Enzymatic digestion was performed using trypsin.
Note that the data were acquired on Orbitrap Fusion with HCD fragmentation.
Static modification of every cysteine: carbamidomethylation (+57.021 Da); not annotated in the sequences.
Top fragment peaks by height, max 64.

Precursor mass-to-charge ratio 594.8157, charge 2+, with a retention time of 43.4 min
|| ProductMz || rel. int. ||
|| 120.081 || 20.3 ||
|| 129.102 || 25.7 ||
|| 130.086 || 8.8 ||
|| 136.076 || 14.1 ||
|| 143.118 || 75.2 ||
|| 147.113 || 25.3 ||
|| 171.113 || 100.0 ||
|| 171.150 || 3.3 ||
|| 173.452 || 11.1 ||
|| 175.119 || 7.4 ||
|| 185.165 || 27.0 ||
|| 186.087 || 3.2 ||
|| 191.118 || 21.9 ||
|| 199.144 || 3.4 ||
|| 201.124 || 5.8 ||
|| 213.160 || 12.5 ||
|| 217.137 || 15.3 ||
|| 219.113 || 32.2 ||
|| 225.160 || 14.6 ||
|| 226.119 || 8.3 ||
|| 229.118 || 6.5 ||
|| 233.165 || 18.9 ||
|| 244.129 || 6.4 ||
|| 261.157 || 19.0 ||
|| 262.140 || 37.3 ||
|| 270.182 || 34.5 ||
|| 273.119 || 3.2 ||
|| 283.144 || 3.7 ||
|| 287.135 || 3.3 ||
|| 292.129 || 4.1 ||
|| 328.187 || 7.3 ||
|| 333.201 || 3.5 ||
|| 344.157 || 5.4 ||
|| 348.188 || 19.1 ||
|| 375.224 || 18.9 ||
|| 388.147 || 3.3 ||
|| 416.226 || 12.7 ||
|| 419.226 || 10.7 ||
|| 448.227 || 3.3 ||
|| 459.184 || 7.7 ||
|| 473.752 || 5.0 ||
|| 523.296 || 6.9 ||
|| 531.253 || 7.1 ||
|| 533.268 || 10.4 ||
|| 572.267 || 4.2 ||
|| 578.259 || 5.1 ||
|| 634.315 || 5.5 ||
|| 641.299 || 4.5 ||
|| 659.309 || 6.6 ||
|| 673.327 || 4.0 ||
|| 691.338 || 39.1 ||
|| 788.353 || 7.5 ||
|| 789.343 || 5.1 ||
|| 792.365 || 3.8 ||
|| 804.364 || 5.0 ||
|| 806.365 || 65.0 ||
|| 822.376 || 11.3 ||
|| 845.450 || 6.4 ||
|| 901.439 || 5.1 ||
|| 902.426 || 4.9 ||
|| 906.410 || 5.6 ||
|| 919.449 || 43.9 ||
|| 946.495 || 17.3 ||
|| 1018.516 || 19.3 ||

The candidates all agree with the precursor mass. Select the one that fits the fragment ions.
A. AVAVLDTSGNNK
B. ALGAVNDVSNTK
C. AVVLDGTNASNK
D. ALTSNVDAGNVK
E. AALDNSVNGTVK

Result: C, AVVLDGTNASNK.

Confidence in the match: 99%
Fragment assignments:
* 129.102 = y1-H2O
* 130.086 = y1-NH3
* 143.118 = a2
* 147.113 = y1
* 171.113 = b2
* 171.150 = int(VV-CO)
* 185.165 = int(VL-CO)
* 186.087 = int(NA)
* 199.144 = int(VV)
* 201.124 = int(LD-CO)
* 213.160 = int(VL)
* 229.118 = int(LD)
* 244.129 = y2-NH3
* 261.157 = y2
* 270.182 = b3
* 273.119 = int(GTN)
* 287.135 = int(TNA)
* 328.187 = int(VLD)
* 344.157 = int(GTNA)
* 348.188 = y3
* 388.147 = int(DGTN)
* 419.226 = y4
* 533.268 = y5
* 634.315 = y6
* 673.327 = y7-H2O
* 691.338 = y7
* 788.353 = y8-H2O
* 789.343 = y8-NH3
* 806.365 = y8
* 901.439 = y9-H2O
* 902.426 = y9-NH3
* 919.449 = y9
* 1018.516 = y10